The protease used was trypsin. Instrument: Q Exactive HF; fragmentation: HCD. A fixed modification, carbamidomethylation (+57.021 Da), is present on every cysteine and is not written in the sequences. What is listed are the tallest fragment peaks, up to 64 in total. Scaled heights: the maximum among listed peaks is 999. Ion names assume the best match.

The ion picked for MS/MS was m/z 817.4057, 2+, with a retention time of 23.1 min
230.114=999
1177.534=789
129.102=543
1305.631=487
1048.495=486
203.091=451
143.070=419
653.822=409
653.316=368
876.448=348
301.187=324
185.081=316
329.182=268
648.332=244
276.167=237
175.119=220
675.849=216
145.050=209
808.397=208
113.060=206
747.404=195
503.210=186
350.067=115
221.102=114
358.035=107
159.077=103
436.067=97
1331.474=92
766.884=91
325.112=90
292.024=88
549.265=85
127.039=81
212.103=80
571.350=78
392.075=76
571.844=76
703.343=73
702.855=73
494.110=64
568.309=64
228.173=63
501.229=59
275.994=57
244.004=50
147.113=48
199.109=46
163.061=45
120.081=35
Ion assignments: 175.119 y1 +R, 276.167 y2 +T, 549.265 y5 +GSE, 648.332 y6 +V, 747.404 y7 +V, 876.448 y8 +E, 1048.495 y10 +GD, 1177.534 y11 +E, 1305.631 y12 +K, 653.316 y12++, 702.855 y13++ +V, 766.884 y15++ +GA, 159.077 b2 +TG, 230.114 b3 +A, 329.182 b4 +V, 212.103 b3-H2O, 568.309 b6-H2O, 301.187 a4, 808.397 precursor-H2O++, 228.173 internal VK, 653.822 y12++ isotope
Call: TGAVKEGDEVVGSETR, very strong, 99%
Theoretical neutral mass: 1632.7955 Da
Error: +0.8 ppm
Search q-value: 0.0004